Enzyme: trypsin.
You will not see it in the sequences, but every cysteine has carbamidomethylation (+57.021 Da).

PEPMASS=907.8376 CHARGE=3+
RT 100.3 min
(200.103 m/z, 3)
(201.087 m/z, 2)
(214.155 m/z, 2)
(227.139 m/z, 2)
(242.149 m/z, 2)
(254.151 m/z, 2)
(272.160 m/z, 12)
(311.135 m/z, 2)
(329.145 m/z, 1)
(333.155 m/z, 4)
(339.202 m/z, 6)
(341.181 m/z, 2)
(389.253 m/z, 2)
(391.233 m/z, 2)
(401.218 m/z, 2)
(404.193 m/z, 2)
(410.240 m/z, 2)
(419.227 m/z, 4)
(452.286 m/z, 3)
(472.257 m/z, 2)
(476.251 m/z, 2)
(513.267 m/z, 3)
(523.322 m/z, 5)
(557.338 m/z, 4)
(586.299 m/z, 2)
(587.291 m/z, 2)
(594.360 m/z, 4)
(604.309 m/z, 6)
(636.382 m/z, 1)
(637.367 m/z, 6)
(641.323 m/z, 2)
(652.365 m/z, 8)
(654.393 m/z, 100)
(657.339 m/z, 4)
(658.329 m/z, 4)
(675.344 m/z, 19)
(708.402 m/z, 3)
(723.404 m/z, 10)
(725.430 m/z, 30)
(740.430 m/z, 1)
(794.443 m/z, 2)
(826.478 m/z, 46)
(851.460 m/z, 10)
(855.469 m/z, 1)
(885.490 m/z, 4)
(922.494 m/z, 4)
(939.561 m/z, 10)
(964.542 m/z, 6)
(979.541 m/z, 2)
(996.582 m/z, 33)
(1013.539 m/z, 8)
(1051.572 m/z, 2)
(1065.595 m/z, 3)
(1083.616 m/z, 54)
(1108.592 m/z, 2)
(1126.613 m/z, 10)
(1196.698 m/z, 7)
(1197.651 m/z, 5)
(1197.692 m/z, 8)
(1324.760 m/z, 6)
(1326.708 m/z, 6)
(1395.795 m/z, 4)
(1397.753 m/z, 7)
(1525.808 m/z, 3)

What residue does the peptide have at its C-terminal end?
Arginine (R)

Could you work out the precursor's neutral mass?
Computed: 2720.491 Da. Method: (m/z − 1.00728) × 3.

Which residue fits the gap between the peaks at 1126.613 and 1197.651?
With a residue mass of 71.037, alanine (A) matches the gap of 71.038.

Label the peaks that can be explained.
389.25 y3 +TLR | 557.34 y5 +PA | 654.39 y6 +P | 725.43 y7 +A | 826.48 y8 +T | 939.56 y9 +L | 996.58 y10 +G | 1083.62 y11 +S | 1196.70 y12 +I | 1324.76 y13 +Q | 1395.80 y14 +A | 272.16 b3 +SAL | 419.23 b4 +F | 476.25 b5 +G | 604.31 b6 +Q | 675.34 b7 +A | 885.49 b9 +PI | 1013.54 b10 +Q | 1126.61 b11 +L | 1197.65 b12 +A | 1326.71 b13 +E | 1397.75 b14 +A | 1525.81 b15 +Q | 636.38 y6-H2O | 637.37 y6-NH3 | 708.40 y7-NH3 | 1065.60 y11-H2O | 254.15 b3-H2O | 401.22 b4-H2O | 586.30 b6-H2O | 657.34 b7-H2O | 391.23 a4 | 200.10 internal-QA | 201.09 internal-AE | 214.16 internal-IQ-CO | 242.15 internal-IQ | 311.14 internal-EAQ-H2O | 329.15 internal-EAQ | 333.16 internal-FGQ | 339.20 internal-PIQ | 404.19 internal-FGQA | 410.24 internal-QAPI | 452.29 internal-PIQL | 523.32 internal-PIQLA | 652.37 internal-PIQLAE | 1197.69 y12 iso1

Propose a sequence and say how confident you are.
SALFGQAPIQLAEAQISGLTAPPATLR (99%)